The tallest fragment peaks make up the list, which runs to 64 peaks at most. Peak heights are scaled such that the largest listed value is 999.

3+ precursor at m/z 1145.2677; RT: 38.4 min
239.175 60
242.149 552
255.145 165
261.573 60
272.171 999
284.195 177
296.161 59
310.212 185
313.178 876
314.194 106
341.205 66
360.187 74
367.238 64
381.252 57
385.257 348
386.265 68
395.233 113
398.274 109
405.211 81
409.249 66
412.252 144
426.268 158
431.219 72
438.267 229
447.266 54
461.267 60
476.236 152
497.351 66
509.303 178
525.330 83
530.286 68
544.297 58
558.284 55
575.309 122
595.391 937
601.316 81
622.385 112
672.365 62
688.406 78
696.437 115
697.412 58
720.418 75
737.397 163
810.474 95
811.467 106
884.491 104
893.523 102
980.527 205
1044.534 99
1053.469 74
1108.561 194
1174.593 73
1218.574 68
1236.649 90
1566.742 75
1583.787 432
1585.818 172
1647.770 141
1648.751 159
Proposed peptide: LQALVYPVLQALDFNTPSYQQSM(ox)NTPILPR [fairly confident]
Modified residues: oxidation on M23
Formula: C156H245N39O46S
Precursor mass error: +1.8 ppm
Explained intensity: 52%
Bonds covered: 10 of 29
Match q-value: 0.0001
Observed mass: 3432.781 Da
Order not fixed by the main ion series: L1-Q2, A3-L4, P7-Q21, S22-M23, P26-I27, P29-R30
Labelled peaks: y2 = 272.171, y3 = 385.257, y5 = 595.391, y6 = 696.437, y7 = 810.474, y9 = 1044.534, b2 = 242.149, b4 = 426.268, b5 = 525.330, b6 = 688.406, y2-NH3 = 255.145, y8-CH4SO = 893.523, b3-NH3 = 296.161, b4-NH3 = 409.249, a4 = 398.274, int ALV = 284.195, int PVL = 310.212, int VYP = 360.187, int QALV = 412.252, int PVLQ = 438.267, int PVLQA = 509.303, int PVLQAL = 622.385

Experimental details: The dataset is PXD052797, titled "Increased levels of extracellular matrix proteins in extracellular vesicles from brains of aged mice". Taxonomy: Mus musculus. Sample conditions: strain: C57BL/6J; material: brain extracellular vesicles. Cleavage enzyme: trypsin. Mass spectrometer used: Q Exactive HF.